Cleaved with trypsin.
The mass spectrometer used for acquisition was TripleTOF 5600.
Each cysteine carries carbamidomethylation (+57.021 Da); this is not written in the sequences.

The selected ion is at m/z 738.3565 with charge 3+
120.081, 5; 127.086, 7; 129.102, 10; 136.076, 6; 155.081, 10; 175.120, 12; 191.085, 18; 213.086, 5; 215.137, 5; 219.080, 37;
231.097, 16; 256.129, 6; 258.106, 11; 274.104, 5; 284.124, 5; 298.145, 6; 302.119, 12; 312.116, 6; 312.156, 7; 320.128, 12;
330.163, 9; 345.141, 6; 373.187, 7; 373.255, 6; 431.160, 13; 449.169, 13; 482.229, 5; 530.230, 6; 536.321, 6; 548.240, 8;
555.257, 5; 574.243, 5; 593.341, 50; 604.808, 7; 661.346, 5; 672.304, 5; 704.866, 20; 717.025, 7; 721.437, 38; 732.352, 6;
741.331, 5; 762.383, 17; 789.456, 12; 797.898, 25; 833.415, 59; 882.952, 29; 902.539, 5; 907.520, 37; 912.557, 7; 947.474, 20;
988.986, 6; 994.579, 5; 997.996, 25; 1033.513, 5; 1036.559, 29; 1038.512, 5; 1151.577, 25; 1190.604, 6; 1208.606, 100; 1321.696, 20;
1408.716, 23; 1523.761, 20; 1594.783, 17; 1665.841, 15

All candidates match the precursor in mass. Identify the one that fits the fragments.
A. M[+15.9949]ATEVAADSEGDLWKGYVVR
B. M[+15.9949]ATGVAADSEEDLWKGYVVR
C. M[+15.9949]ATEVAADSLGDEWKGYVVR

Answer: C
Matched b and y ions by option: 24 for A, 11 for B and 28 for C.

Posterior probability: 99%
Ion assignments: y1 +R at 175.12; y3 +VV at 373.26; y4 +Y at 536.32; y5 +G at 593.34; y6 +K at 721.44; y7 +W at 907.52; y8 +E at 1036.56; y9 +D at 1151.58; y10 +G at 1208.61; y10++ at 604.81; y11 +L at 1321.70; y11++ at 661.35; y12 +S at 1408.72; y12++ at 704.87; y13 +D at 1523.76; y13++ at 762.38; y14 +A at 1594.78; y14++ at 797.90; y15 +A at 1665.84; y15++ at 833.42; y16++ +V at 882.95; y17++ +E at 947.47; y18++ +T at 998.00; y19++ +A at 1033.51; b2 +M[+15.9949]A at 219.08; b3 +T at 320.13; b4 +E at 449.17; b5 +V at 548.24; y10-H2O at 1190.60; y18-H2O++ at 988.99; b2-CH4SO at 155.08; b3-CH4SO at 256.13; b3-H2O at 302.12; b4-H2O at 431.16; b5-H2O at 530.23; b7-H2O at 672.30; a2 at 191.09; p-CH4SO+++ at 717.03; p-H2O+++ at 732.35; internal TE-H2O at 213.09; internal TE at 231.10; internal ADS at 274.10; internal AADS at 345.14; immonium Y at 136.08